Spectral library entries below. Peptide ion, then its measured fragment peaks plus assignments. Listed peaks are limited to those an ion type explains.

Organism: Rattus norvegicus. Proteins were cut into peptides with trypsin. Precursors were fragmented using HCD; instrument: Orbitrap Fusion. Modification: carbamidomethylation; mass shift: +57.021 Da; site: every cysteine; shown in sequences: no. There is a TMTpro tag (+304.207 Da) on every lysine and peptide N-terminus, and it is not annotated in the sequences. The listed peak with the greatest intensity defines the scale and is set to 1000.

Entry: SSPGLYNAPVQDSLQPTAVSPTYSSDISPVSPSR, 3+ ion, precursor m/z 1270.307
136.076   116 [imm(Y)]; 169.134   212 [int PV-CO]; 171.113   56 [int GL]; 175.119   59 [y1];
181.097   161 [int PT-H2O]; 197.128   144 [int PV]; 199.108   102 [int PT]; 244.093   95 [int QD];
252.134   234 [int PTA-H2O]; 270.145   218 [int PTA]; 278.113   63 [int YN]; 305.214   82 [whole tag];
313.114   130 [int QDS-H2O]; 325.187   340 [int PVQ]; 331.125   79 [int QDS]; 342.177   62 [y3-NH3];
359.204   287 [y3]; 369.213   120 [int PTAV]; 392.246   185 [b1]; 429.209   59 [y4-NH3];
440.214   306 [int PVQD]; 446.235   282 [y4]; 456.245   69 [int PTAVS]; 461.268   100 [b2-H2O];
479.278   413 [b2]; 527.246   148 [int PVQDS]; 545.271   60 [int PGLYN]; 633.352   266 [b4];
640.329   72 [int PVQDSL]; 642.357   390 [y6]; 651.262   75 [int PTYSSD]; 718.441   203 [a5];
729.388   412 [y7]; 746.436   571 [b5]; 842.472   255 [y8]; 881.505   62 [a6];
909.499   333 [b6]; 1023.542   563 [b7]; 1044.530   119 [y10]; 1066.585   146 [a8];
1094.579   1000 [b8]; 1131.563   182 [y11]; 1290.700   116 [b10]; 1294.626   73 [y12];
1492.725   333 [y14]; 1579.758   284 [y15]; 1678.824   71 [y16]; 1947.960   102 [y19];
1948.966   145 [y19 M+1]
Certainty: secure, 99%

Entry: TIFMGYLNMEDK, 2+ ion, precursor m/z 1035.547
136.076   57 [imm(Y)]; 228.134   28 [int LN]; 305.214   485 [whole tag]; 334.176   27 [int GYL];
336.137   36 [int FMG]; 352.132   37 [int MGY]; 378.267   147 [a1]; 406.262   1000 [b1];
451.320   884 [y1]; 491.351   157 [a2]; 501.335   138 [b2-H2O]; 519.346   652 [b2];
566.347   349 [y2]; 638.420   208 [a3]; 666.414   726 [b3]; 677.378   42 [y3-H2O];
695.389   205 [y3]; 769.460   81 [a4]; 797.455   338 [b4]; 826.430   184 [y4];
854.476   353 [b5]; 923.446   25 [y5-NH3]; 940.473   263 [y5]; 989.544   217 [a6];
1017.540   307 [b6]; 1053.556   156 [y6]; 1102.628   31 [a7]; 1130.624   144 [b7];
1216.621   49 [y7]; 1244.667   162 [b8]; 1273.641   161 [y8]; 1375.707   44 [b9];
1404.683   91 [y9]; 1504.749   35 [b10]; 1551.751   69 [y10]; 1619.777   57 [b11];
1664.835   29 [y11]
Certainty: secure, 99%

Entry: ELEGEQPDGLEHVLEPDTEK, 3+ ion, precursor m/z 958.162
209.140   131 [int HV-CO]; 213.087   120 [int PD]; 226.119   56 [int QP]; 237.135   104 [int HV];
267.109   129 [int EH]; 270.108   236 [int PDG]; 305.214   231 [whole tag]; 406.262   91 [a1];
434.257   363 [b1]; 437.214   86 [int GLEH]; 451.320   480 [y1]; 479.261   97 [int LEHV];
512.234   138 [int PDGLE]; 547.341   140 [b2]; 580.362   66 [y2]; 676.383   209 [b3];
681.410   305 [y3]; 733.404   117 [b4]; 819.900   395 [b12^2]; 862.447   374 [b5];
869.435   134 [b13^2]; 869.934   157 [b13^2 M+1]; 875.481   62 [y5-H2O]; 893.489   1000 [y5];
925.971   85 [b14^2]; 926.478   145 [b14^2 M+1]; 962.508   86 [a6]; 990.503   787 [b6];
1022.530   130 [y6]; 1135.615   279 [y7]; 1202.584   174 [b8]; 1372.689   71 [b10];
1373.698   74 [b10 M+1]; 1501.731   209 [b11]
Certainty: secure, 99%

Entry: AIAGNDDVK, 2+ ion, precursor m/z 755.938
305.215   358 [whole tag]; 348.257   369 [a1]; 376.252   1000 [b1]; 451.320   668 [y1];
461.340   116 [a2]; 489.336   629 [b2]; 532.378   49 [a3]; 550.388   497 [y2];
560.373   314 [b3]; 617.394   112 [b4]; 665.415   280 [y3]; 731.437   77 [b5];
747.428   60 [prec-NH3^2]; 780.442   95 [y4]; 846.464   236 [b6]; 894.489   63 [y5];
951.507   250 [y6]; 961.491   549 [b7]; 1004.535   67 [y7-H2O]; 1022.544   323 [y7];
1060.561   137 [b8]; 1135.629   146 [y8]
Certainty: secure, 99%

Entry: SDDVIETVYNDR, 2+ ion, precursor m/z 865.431
136.076   126 [imm(Y)]; 158.092   85 [y1-NH3]; 175.119   1000 [y1]; 273.119   87 [y2-NH3];
290.146   81 [y2]; 305.214   249 [whole tag]; 387.162   129 [y3-NH3]; 392.246   118 [b1];
404.188   106 [y3]; 507.273   163 [b2]; 550.224   104 [y4-NH3]; 567.252   150 [y4];
622.299   466 [b3]; 666.320   106 [y5]; 721.368   436 [b4]; 767.368   352 [y6];
834.451   210 [b5]; 856.422   86 [prec-H2O^2]; 896.410   87 [y7]; 963.495   166 [b6];
1009.493   92 [y8]; 1046.531   163 [b7-H2O]; 1064.540   111 [b7]; 1108.562   462 [y9];
1223.589   342 [y10]; 1338.616   73 [y11]
Certainty: secure, 99%

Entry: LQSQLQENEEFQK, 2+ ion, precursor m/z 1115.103
305.214   835 [whole tag]; 390.304   418 [a1]; 418.298   854 [b1]; 451.320   1000 [y1];
546.357   627 [b2]; 579.379   482 [y2]; 605.392   112 [a3]; 615.377   132 [b3-H2O];
633.388   304 [b3]; 726.446   429 [y3]; 761.447   552 [b4]; 855.489   283 [y4];
874.531   455 [b5]; 984.531   174 [y5]; 1002.589   390 [b6]; 1098.570   244 [y6];
1106.589   154 [prec-NH3^2]; 1131.632   238 [b7]; 1245.676   112 [b8]; 1355.674   117 [y8]
Certainty: secure, 99%